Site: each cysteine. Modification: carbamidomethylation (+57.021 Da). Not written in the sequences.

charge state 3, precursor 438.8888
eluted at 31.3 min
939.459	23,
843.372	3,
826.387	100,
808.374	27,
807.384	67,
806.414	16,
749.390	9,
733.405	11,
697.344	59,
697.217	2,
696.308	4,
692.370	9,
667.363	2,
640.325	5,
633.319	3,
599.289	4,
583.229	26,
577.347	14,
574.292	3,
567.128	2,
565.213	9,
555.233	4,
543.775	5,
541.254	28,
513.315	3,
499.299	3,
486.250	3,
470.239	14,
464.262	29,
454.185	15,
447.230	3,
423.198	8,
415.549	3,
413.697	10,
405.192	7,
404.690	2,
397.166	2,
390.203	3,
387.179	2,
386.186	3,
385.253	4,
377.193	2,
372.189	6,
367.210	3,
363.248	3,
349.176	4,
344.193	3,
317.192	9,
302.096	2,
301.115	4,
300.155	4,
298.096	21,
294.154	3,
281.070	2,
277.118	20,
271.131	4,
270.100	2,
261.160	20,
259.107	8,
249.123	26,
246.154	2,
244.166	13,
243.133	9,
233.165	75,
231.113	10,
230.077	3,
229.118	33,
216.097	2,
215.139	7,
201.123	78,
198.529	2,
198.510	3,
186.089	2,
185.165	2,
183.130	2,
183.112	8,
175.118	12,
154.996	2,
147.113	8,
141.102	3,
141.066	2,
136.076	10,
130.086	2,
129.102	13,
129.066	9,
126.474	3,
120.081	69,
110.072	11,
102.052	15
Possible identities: {"VEFIEGVHCPK": "firm"}
PTMs: only the fixed ones
Molecular formula: C59H91N15O17S
Theoretical neutral mass: 1313.6438 Da
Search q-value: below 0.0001
Organism: Sordaria macrospora
Measured neutral mass: 1313.645 Da
Order not shown by the fragments: V1-E2, H8-C9
Fragment ions:
m/z 110.07: immonium H
m/z 120.08: immonium F
m/z 129.10: y1-H2O
m/z 130.09: y1-NH3
m/z 147.11: y1
m/z 201.12: a2
m/z 215.14: int IE-CO
m/z 229.12: b2
m/z 233.17: int FI-CO
m/z 243.13: int IE
m/z 244.17: y2
m/z 249.12: int EF-CO
m/z 259.11: int EF-H2O
m/z 261.16: int FI
m/z 270.10: int HC-CO
m/z 271.13: y4²⁺
m/z 277.12: int EF
m/z 294.15: int GVH
m/z 298.10: int HC
m/z 300.16: int IEG
m/z 349.18: y6²⁺
m/z 372.19: int EFI-H2O
m/z 386.19: y3-H2O
m/z 390.20: int EFI
m/z 397.17: int VHC
m/z 404.69: y7-H2O²⁺
m/z 413.70: y7²⁺
m/z 423.20: int EGVH
m/z 447.23: b8-H2O²⁺
m/z 454.19: int GVHC
m/z 470.24: y8²⁺
m/z 541.25: y4
m/z 543.78: y9²⁺
m/z 599.29: y10-H2O²⁺
m/z 640.33: y5
m/z 697.34: y6
m/z 808.37: y7-H2O
m/z 826.39: y7

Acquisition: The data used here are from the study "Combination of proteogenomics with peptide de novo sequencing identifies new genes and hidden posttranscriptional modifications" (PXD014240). Origin (species): Sordaria macrospora. Experimental condition: strain: R19027 (wild type); genotype: wild type; genome: PRJNA391581; material: mycelium; time: 7 days; medium: BMM liquid medium; method: trypsin digestion, pH 8. The protease here was trypsin.